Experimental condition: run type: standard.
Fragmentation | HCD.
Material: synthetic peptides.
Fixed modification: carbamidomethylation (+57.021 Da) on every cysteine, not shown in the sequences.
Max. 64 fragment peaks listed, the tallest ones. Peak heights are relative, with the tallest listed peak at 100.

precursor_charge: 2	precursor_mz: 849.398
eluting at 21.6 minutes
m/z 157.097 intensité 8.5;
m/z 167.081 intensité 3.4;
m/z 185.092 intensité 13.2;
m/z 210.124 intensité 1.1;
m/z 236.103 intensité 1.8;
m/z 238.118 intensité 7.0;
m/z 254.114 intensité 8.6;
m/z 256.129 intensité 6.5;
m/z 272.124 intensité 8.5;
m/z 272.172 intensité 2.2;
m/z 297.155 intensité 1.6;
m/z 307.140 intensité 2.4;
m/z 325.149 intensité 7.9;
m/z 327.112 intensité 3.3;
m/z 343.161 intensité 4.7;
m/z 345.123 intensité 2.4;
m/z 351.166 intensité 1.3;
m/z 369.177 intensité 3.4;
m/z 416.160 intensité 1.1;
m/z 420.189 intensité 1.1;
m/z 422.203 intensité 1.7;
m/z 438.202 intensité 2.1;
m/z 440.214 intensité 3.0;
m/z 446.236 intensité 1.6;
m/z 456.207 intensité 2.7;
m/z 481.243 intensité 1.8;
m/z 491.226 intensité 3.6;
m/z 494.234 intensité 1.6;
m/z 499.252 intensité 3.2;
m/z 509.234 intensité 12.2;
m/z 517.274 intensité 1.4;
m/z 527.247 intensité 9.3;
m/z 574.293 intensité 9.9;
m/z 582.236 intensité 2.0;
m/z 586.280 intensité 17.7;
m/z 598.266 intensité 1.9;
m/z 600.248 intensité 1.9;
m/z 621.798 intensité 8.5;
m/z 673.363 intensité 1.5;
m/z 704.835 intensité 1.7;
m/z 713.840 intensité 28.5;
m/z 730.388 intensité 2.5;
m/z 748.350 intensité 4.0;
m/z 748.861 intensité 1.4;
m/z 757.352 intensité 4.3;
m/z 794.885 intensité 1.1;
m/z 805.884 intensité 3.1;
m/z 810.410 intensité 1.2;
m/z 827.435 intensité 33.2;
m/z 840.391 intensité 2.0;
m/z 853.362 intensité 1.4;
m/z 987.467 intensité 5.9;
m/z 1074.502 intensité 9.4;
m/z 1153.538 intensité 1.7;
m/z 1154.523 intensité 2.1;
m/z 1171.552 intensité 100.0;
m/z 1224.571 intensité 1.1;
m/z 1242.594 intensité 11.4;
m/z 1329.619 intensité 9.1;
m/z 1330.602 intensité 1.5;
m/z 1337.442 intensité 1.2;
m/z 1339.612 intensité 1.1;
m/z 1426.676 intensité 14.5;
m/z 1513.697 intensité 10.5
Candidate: SPSPSAPSCPGVGASSPR
Confidence: 99%
Mods: only the fixed ones
Theoretical neutral mass: 1696.7839 Da
Share of listed intensity explained: 93%
Backbone bonds with an ion: 15 of 17
Neutral mass: 1696.781 Da
Residues the ladder does not order: P17-R18
Annotated peaks:
m/z 272.17: y2 +PR
m/z 446.24: y4 +SS
m/z 517.27: y5 +A
m/z 574.29: y6 +G
m/z 673.36: y7 +V
m/z 730.39: y8 +G
m/z 827.44: y9 +P
m/z 987.47: y10 +C
m/z 494.23: y10++
m/z 1074.50: y11 +S
m/z 1171.55: y12 +P
m/z 586.28: y12++
m/z 1242.59: y13 +A
m/z 621.80: y13++
m/z 1329.62: y14 +S
m/z 1426.68: y15 +P
m/z 713.84: y15++
m/z 1513.70: y16 +S
m/z 757.35: y16++
m/z 805.88: y17++ +P
m/z 185.09: b2 +SP
m/z 272.12: b3 +S
m/z 369.18: b4 +P
m/z 456.21: b5 +S
m/z 527.25: b6 +A
m/z 810.41: y9-NH3
m/z 1153.54: y12-H2O
m/z 1154.52: y12-NH3
m/z 1224.57: y13-H2O
m/z 704.84: y15-H2O++
m/z 748.35: y16-H2O++
m/z 167.08: b2-H2O
m/z 254.11: b3-H2O
m/z 351.17: b4-H2O
m/z 438.20: b5-H2O
m/z 509.23: b6-H2O
m/z 853.36: b9-H2O
m/z 157.10: a2
m/z 499.25: a6
m/z 840.39: p-H2O++
m/z 238.12: int PSA-H2O
m/z 256.13: int PSA
m/z 327.11: int PSC-H2O
m/z 343.16: int SPSA
m/z 345.12: int PSC
m/z 416.16: int APSC
m/z 440.21: int PSPSA
m/z 598.27: int PSCPGV
m/z 600.25: int PSAPSC